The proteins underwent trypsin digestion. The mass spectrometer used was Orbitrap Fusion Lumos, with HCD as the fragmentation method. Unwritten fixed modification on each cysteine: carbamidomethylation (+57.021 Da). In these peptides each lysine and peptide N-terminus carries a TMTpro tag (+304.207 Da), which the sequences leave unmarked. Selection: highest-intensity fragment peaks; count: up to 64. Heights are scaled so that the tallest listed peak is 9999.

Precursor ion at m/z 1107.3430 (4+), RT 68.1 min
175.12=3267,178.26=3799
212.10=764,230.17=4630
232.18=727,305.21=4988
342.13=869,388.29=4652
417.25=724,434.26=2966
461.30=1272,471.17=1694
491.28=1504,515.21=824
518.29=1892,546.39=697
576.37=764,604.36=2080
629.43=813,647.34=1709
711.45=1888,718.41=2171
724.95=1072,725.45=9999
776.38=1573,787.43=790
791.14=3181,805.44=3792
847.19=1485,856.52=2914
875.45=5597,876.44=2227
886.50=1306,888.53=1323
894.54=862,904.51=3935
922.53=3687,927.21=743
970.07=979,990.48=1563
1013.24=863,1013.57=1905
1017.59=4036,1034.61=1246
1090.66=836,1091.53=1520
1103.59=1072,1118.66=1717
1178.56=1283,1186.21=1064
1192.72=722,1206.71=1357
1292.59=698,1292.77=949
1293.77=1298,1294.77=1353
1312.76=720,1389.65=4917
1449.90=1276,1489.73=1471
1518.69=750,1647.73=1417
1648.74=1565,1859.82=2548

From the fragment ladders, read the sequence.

Precursor: m/z 1107.3430; charge: 4+; neutral mass: 4425.343 Da.

From the C-terminus, the y series, with water plus one proton (19.018) as its origin:
y1 175.12: +156.10 = R
y3 417.25: +242.13 = a gap that may be E + L/I (this step gives no order)
y4 518.29: +101.04 = T
y5 647.34: +129.05 = E
y6 776.38: +129.04 = E
y7 875.45: +99.07 = V
y8 990.48: +115.03 = D
y9 1091.53: +101.05 = T
y10 1178.56: +87.03 = S
y11 1292.59: +114.03 = N
y12 1389.65: +97.06 = P
y13 1518.69: +129.04 = E
y14 1647.73: +129.04 = E
y16 1859.82: +212.09 = a gap that may be D + P (this step gives no order)
How far from the last y ion to MH+? 2566.53 = an unassigned stretch

Series: b; read from: N-terminus; start: a proton (1.007):
b1 434.26: +433.25 = E with the terminal +304.21
b2 491.28: +57.02 = G
b3 604.36: +113.08 = L/I
b4 718.41: +114.05 = N
b5 805.44: +87.03 = S
b6 904.51: +99.07 = V
b7 1017.59: +113.08 = L/I
b8 1449.90: +432.31 = K(+304.21)

Given the precursor mass, the b ion at 1449.90 and the y ion at 1859.82 break bonds that are 1117.64 apart: an unassigned stretch

Partial sequence: EGLNSVLK[1117.64][212.09]EEPNSTDVEET[242.13]R. I and L are not distinguished.

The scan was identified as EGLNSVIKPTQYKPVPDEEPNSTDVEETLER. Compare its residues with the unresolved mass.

- PTQYK(+304.21)PV: calculated 1117.646, observed 1117.64
- PD: calculated 212.080, observed 212.09
- LE: calculated 242.127, observed 242.13
Total: 4425.337 Da calculated, 4425.343 Da from the precursor.

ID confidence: 0.99
Labelled peaks: 725.45 (b8^2), 875.45 (y7), 305.21 (whole tag), 1389.65 (y12), 1017.59 (b7), 904.51 (b6), 805.44 (b5), 922.53 (internal PTQYK), 175.12 (y1), 791.14 (b13^3), 434.26 (b1), 856.52 (b15^3), 1859.82 (y16), 718.41 (b4), 604.36 (b3), 1013.57 (b19^3 13C), 518.29 (y4), 647.34 (y5), 471.17 (internal PDEE), 776.38 (y6), 1648.74 (y14 13C), 990.48 (y8), 1091.53 (y9), 491.28 (b2), 1647.73 (y14), 888.53 (b11^2), 886.50 (b6-H2O), 1178.56 (y10), 1449.90 (b8), 1186.21 (b13^2), 970.07 (b12^2), 342.13 (internal PDE), 1013.24 (b19^3), 515.21 (internal PNSTD), 629.43 (internal KPV), 787.43 (b5-H2O), 576.37 (a3), 212.10 (internal PN), 1518.69 (y13), 927.21 (b17^3), 417.25 (y3), 1292.59 (y11), 546.39 (internal IK)